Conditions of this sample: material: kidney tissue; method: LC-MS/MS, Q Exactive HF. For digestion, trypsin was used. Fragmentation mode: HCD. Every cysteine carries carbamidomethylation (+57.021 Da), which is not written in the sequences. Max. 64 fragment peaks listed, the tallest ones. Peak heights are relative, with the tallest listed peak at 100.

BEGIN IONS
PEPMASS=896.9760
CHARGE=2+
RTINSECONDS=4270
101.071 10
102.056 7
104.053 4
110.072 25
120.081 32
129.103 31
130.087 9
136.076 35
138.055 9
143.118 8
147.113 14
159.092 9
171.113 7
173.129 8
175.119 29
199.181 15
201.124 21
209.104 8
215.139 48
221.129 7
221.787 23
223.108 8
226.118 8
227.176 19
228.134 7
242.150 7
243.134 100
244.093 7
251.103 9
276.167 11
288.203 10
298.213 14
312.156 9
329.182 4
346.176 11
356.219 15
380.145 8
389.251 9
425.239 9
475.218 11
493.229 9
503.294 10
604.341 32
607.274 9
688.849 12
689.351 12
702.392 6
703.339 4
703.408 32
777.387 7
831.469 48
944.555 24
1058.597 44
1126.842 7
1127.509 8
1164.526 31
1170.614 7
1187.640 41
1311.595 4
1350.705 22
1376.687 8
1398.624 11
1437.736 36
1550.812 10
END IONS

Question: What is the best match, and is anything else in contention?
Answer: IEISYENLQVTNITR (confidence 99%)

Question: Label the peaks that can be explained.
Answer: b2+ (243.134), y7+ (831.469), a2+ (215.139), y9+ (1058.597), y10+ (1187.640), y12+ (1437.736), immonium Y (136.076), y6+ (703.408), y5+ (604.341), y1+ (175.119), y8+ (944.555), y11+ (1350.705), internal IS (201.124), b3+ (356.219), y2+ (276.167), y4+ (503.294), immonium Q (101.071), y13+ (1550.812), b4-H2O+ (425.239), y3+ (389.251), internal SY (251.103), internal EISY (493.229), internal SYE (380.145), internal IS-CO (173.129), internal SY-CO (223.108), immonium E (102.056), internal NL (228.134), internal EN (244.093), internal LQ (242.150), y10-NH3+ (1170.614), internal QVT (329.182)